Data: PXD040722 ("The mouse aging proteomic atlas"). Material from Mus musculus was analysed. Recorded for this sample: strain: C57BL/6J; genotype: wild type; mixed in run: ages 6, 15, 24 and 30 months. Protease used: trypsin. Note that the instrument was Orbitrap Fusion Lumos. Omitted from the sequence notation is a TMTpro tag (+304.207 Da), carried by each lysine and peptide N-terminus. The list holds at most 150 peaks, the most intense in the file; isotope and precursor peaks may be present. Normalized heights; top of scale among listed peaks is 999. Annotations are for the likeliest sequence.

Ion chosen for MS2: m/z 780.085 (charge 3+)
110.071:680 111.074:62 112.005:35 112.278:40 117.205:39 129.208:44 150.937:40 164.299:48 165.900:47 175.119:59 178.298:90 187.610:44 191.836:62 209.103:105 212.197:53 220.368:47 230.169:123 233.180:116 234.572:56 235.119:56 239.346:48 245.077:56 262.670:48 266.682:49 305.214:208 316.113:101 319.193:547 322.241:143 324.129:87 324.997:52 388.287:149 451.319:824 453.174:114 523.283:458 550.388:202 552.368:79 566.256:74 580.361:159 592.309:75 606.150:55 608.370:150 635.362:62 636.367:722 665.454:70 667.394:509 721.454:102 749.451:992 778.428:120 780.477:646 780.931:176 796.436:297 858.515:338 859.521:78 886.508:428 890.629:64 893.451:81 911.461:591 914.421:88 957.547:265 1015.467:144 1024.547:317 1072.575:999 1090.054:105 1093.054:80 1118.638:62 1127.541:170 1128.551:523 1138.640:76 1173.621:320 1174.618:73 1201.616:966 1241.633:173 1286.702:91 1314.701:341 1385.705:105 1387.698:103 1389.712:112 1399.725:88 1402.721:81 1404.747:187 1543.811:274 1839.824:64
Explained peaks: 451.319 y1 +K, 580.361 y2 +E, 667.394 y3 +S, 796.436 y4 +E, 911.461 y5 +D, 1024.547 y6 +L, 523.283 b1 +W[Dioxidation], 636.367 b2 +I, 749.451 b3 +I, 886.508 b4 +H, 957.547 b5 +A, 1072.575 b6 +D, 1201.616 b7 +E, 1314.701 b8 +L, 778.428 y4-H2O, 893.451 y5-H2O, 592.309 b7-H2O²⁺, 608.370 a2, 721.454 a3, 858.515 a4, 1173.621 a7, 1286.702 a8, 209.103 int. HA, 245.077 int. DE, 316.113 int. ADE, 324.129 int. HAD, 453.174 int. HADE, 110.071 immonium H, 305.214 whole tag, 111.074 immonium H M+1, 859.521 a4 M+1, 1174.618 a7 M+1
Candidates:
- W[Dioxidation]IIHADELLDESEK, fairly high
Chemical formula: C92[13C]14H166N20[15N]4O34
Calculated mass: 2337.2349 Da
From protein: Dystrophin (Dmd, P11531)
Protein's organism: Mus musculus